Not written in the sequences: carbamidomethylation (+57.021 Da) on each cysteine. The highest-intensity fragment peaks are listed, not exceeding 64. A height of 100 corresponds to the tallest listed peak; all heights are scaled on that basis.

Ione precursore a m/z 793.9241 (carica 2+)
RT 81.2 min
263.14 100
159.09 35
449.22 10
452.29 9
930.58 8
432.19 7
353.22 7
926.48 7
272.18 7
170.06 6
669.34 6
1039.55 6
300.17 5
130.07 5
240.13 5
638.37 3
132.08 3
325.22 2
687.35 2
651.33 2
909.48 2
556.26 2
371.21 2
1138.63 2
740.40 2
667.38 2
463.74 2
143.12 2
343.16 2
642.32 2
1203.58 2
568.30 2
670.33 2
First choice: WLATSGAPAAIVWPF - 99%
Modified residues: none
Elemental formula: C79H111N17O18
Calculated monoisotopic mass: 1585.8293 Da
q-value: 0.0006
Protein match: WD-repeat family protein (BruAb2_0246, Q579K1)
Organism: Brucella abortus
Residues whose order the peaks leave open: W1-L2, T4-A7, P8-A10, P14-F15
What each peak is: y2 +PF at 263.14, y3 +W at 449.22, b2 +WL at 300.17, b3 +A at 371.21, b7 at 687.35, b10 +PAA at 926.48, b11 +I at 1039.55, b12 +V at 1138.63, b7-H2O at 669.34, a2 at 272.18, APA internal at 240.13, PAAI internal at 353.22, PAAIV internal at 452.29, PAAIVW internal at 638.37, immonium W at 159.09

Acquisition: The sample is from Brucella abortus. Sample details: strain: 104-M; material: cells. The peptides result from digestion with trypsin. The peptides were measured on Q Exactive.